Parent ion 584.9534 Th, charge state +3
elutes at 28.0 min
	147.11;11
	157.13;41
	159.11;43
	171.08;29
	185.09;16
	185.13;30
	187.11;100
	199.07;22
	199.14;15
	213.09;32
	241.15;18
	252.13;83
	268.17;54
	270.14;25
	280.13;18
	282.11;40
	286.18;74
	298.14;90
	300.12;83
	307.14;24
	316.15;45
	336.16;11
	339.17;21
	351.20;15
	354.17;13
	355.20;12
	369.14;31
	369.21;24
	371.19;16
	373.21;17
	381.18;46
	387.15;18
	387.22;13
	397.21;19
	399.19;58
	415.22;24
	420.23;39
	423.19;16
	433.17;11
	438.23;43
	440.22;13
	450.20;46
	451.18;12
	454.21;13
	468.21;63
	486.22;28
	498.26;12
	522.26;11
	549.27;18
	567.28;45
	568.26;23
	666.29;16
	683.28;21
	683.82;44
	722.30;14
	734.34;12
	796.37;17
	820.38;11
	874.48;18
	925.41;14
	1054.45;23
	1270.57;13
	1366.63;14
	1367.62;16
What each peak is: 147.11 = y1, 157.13 = a2, 185.13 = b2, 268.17 = b3-H2O, 286.18 = b3, 307.14 = y2, 369.21 = b4-H2O, 371.19 = int. ATTP, 387.22 = b4, 454.21 = y3, 568.26 = y4, 683.28 = y5, 683.82 = y11^2, 734.34 = y12^2, 796.37 = y6, 820.38 = y14^2, 925.41 = y7, 1054.45 = y8, 1366.63 = y11
Best match: IATTPSKEEIDNFC(cam)K (99%)
Mods: carbamidomethylation on C14
Calculated mass: 1751.8400 Da
Precursor error: -0.9 ppm
Matched intensity: 26%
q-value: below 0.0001
Protein: Nuclear migration protein NUM1 (NUM1, Q00402)
Protein's organism: Saccharomyces cerevisiae
Precursor neutral mass: 1751.838 Da

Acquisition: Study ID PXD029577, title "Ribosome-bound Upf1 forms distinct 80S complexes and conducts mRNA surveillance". The sample originates from Saccharomyces cerevisiae. The study asks when and how the nonsense-mediated mRNA decay factors Upf1, Upf2 and Upf3 associate with ribosomes in yeast. FLAG-tagged wild-type and mutant Upf proteins were immunopurified with their bound ribosomes, and the input and immunopurified ribosome fractions were analysed by mass spectrometry. Biological triplicates of each strain were measured in technical triplicate. Conditions of this sample: method: Orbitrap Fusion Lumos, C-terminal FLAG tag dataset. For digestion, trypsin was used.